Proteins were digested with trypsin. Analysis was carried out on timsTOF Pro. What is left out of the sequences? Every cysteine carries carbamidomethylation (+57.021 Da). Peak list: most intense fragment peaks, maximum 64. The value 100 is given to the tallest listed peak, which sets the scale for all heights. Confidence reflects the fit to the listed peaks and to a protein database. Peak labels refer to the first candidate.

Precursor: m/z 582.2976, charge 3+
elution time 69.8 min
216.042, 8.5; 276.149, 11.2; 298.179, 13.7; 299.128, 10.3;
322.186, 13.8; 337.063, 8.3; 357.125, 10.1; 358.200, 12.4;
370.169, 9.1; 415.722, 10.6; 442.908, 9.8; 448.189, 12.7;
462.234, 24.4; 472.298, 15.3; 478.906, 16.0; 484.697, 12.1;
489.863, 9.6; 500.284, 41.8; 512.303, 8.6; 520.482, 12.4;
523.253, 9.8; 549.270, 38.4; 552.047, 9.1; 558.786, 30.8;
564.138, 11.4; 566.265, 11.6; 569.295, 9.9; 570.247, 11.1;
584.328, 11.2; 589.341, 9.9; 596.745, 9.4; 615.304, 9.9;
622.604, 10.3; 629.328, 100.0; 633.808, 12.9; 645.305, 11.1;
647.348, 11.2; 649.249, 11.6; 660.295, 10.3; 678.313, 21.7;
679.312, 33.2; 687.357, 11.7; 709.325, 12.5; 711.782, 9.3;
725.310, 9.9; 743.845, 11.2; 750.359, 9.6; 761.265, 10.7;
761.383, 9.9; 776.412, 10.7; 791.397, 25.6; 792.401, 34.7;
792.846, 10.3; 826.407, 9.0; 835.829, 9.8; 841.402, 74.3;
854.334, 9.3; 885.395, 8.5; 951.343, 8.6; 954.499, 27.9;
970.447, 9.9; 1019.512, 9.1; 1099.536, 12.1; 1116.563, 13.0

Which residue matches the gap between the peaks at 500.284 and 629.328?
Measured gap 129.044 versus residue mass 129.043: a match to glutamate (E).

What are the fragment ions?
462.234 = y3, 549.270 = y4, 678.313 = y5, 791.397 = y6, 1019.512 = y8, 1116.563 = y9, 558.786 = y9++, 500.284 = b4, 629.328 = b5, 841.402 = b7, 954.499 = b8, 660.295 = y5-H2O, 1099.536 = y9-NH3, 370.169 = b3-NH3

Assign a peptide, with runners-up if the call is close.
1. RTELEPDLLESWEK, probability 0.99

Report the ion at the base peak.
m/z 629.328 = b5; the first 5 residues (RTELE), charge 1+.

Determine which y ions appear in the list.
y3, y4, y5, y6, y8 and y9.